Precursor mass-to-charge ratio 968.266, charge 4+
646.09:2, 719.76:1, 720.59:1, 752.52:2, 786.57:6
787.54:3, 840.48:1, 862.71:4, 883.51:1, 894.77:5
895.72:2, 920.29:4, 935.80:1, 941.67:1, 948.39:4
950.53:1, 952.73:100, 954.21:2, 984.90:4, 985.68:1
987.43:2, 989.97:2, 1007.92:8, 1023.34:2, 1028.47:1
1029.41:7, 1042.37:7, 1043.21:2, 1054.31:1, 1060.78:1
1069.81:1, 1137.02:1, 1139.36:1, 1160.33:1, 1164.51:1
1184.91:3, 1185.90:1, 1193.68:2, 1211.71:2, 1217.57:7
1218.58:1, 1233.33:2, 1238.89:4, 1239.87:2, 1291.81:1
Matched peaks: 786.57 y5, 787.54 y5 iso1, 894.77 b13^2+, 920.29 y12^2+, 984.90 y13^2+, 1007.92 b15-17^2+ or b15-18^2+, 1042.37 y14^2+, 1184.91 y17^2+, 1233.33 y18-18^2+
ID: [+229.1629]-YYAVNFPM[+15.9949]RDGIDDESYGQIFK[+229.1629]PIISK[+229.1629]
Match confidence: strong
Alternatives: n/a
Calculated mass: 3869.0318 Da | Backbone bonds with an ion: 5 of 26 | Protein match: Histone deacetylase 2 (HDAC2, Q92769) | Order taken from the database: Y1-D10, G11-D13, S16-K22, P23-K27

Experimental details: Organism(s): Homo sapiens. Recorded for this sample: fraction: 2. The proteins were cleaved with trypsin. How were the spectra acquired? On Orbitrap Fusion Lumos, using CID. Fragments were measured at unit resolution, so match them within 0.5 m/z.